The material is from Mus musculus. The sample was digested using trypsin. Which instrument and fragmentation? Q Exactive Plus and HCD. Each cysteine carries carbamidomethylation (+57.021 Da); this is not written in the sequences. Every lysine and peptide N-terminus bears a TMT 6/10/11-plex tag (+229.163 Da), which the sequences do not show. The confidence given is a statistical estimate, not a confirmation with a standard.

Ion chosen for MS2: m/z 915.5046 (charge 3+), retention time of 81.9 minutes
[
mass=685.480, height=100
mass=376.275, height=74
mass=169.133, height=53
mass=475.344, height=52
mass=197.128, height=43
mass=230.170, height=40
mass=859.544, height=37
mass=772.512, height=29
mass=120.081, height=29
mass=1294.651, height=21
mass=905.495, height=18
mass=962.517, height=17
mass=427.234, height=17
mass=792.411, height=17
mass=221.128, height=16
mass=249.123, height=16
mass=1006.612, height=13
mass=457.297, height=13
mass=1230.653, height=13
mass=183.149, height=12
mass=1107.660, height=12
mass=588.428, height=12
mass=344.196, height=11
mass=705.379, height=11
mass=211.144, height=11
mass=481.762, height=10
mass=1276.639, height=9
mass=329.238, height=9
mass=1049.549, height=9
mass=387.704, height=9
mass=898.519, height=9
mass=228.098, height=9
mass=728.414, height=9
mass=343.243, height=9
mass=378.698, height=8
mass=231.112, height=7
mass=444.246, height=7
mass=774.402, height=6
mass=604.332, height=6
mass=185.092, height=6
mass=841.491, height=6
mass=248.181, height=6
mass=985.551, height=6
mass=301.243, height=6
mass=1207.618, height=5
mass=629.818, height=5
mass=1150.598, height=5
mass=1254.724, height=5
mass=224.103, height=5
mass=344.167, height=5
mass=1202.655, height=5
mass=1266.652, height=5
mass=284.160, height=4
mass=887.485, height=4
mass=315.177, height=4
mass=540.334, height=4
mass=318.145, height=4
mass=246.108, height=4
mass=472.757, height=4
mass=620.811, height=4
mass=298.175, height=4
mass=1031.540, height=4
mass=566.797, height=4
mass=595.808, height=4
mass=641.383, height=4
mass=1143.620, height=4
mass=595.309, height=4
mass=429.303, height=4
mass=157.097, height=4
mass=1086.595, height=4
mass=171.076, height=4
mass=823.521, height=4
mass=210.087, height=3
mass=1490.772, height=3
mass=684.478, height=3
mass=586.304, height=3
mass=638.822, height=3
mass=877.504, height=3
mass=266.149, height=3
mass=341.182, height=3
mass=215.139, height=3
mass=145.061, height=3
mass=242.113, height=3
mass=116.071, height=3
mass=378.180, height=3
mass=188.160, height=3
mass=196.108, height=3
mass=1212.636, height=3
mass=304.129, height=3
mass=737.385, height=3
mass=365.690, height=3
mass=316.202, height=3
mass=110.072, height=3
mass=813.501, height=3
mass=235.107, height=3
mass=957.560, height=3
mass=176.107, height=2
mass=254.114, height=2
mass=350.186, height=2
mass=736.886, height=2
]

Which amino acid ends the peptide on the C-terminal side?
That is lysine (K).

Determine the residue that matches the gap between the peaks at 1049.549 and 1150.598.
Delta = 101.049; match: threonine (T) (residue mass 101.048).

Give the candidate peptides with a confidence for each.
VQM[Oxidation]TSLGSTGSPVFTFSSPIVK, probable

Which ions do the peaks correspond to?
685.480 = y4, 376.275 = y1, 169.133 = int. PV-CO, 475.344 = y2, 197.128 = int. PV, 230.170 = tag ion, 859.544 = y6, 772.512 = y5, 120.081 = imm F, 1294.651 = b11, 905.495 = b6, 962.517 = b7, 792.411 = b5, 221.128 = int. FT-CO, 249.123 = int. FT, 1006.612 = y7, 457.297 = b2, 1230.653 = b11-CH4SO, 183.149 = int. PI-CO, 1107.660 = y8, 588.428 = y3, 344.196 = int. PVF, 705.379 = b4, 211.144 = int. PI, 1276.639 = b11-H2O, 329.238 = b1, 1049.549 = b8, 898.519 = b7-CH4SO, 228.098 = int. GST-H2O, 728.414 = b5-CH4SO, 343.243 = y4++, 231.112 = int. FT-H2O, 774.402 = b5-H2O, 604.332 = b3, 185.092 = int. SP, 985.551 = b8-CH4SO, 301.243 = a1, 1207.618 = b10, 1150.598 = b9, 1254.724 = y9, 224.103 = int. GSP-H2O, 1266.652 = a11, 284.160 = int. SPV, 887.485 = b6-H2O, 540.334 = b3-CH4SO, 246.108 = int. GST, 298.175 = int. SPI, 1031.540 = b8-H2O, 641.383 = b4-CH4SO, 1143.620 = b10-CH4SO, 429.303 = a2, 157.097 = int. SP-CO, 1086.595 = b9-CH4SO, 1490.772 = b13, 877.504 = a6, 266.149 = int. SPV-H2O, 341.182 = int. GSPV, 145.061 = int. GS, 242.113 = int. GSP, 235.107 = int. FS

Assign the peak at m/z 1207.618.
m/z 1207.618, ion b10, the first 10 residues (VQMTSLGSTG), charge 1+.

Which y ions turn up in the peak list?
y1, y2, y3, y4, y5, y6, y7, y8 and y9.

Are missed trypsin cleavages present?
No, none.